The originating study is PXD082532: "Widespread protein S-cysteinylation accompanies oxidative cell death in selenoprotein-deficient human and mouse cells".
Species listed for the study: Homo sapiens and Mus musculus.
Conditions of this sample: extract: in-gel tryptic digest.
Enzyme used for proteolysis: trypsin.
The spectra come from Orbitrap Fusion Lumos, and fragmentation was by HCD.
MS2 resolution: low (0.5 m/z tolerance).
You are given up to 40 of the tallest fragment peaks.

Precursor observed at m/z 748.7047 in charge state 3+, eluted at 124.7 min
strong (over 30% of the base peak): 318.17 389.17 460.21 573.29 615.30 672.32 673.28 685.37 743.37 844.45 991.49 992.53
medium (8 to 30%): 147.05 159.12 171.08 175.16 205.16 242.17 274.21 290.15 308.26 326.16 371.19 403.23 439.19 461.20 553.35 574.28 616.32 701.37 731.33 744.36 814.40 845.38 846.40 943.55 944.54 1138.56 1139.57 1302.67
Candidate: (ac)-AGFAALQLEYFFTAGPDEVR (confidence 85%)
Chemical formula: C105H150N24O31
Theoretical neutral mass: 2243.0899 Da
Mass error: +1.1 ppm
Explained intensity: 80%
Bonds covered: 17 of 19
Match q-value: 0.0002
Observed mass: 2243.092 Da
Ion assignments: b2 = 171.08; y1 = 175.16; y2 = 274.21; a3 = 290.15; y5 2+ = 308.26; b3 = 318.17; b4-H2O = 371.19; b4 = 389.17; y3 = 403.23; b5 = 460.21; b5 M+1 = 461.20; b6 = 573.29; b6 M+1 = 574.28; y5 = 615.30; y5 M+1 = 616.32; y6 = 672.32; y6 M+1 = 673.28; b7 = 701.37; y7 = 743.37; y7 M+1 = 744.36; b8 = 814.40; y8 = 844.45; y8 M+1 = 845.38; b9 = 943.55; b9 M+1 = 944.54; y9 = 991.49; y10 = 1138.56; y10 M+1 = 1139.57